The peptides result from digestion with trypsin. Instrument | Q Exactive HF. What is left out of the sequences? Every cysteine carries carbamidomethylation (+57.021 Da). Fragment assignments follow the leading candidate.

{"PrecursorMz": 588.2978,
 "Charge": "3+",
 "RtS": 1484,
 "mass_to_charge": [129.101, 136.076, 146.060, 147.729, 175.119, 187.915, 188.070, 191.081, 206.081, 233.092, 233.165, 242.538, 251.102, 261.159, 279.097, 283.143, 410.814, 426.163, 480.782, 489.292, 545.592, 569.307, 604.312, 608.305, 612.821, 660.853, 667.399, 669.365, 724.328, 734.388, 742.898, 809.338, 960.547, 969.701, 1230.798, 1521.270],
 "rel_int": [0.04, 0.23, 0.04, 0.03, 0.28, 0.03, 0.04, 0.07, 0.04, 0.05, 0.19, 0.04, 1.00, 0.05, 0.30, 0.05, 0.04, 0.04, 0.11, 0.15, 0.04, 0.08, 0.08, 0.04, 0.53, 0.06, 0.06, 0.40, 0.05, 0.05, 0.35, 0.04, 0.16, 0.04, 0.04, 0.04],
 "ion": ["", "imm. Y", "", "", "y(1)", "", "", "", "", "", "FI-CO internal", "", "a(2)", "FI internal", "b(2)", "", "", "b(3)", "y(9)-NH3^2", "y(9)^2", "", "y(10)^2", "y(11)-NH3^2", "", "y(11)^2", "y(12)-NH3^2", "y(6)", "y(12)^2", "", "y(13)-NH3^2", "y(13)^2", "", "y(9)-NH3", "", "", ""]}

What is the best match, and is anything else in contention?
DYFISCPGRGHGKLR
How sure: very high
Alternative assignments: none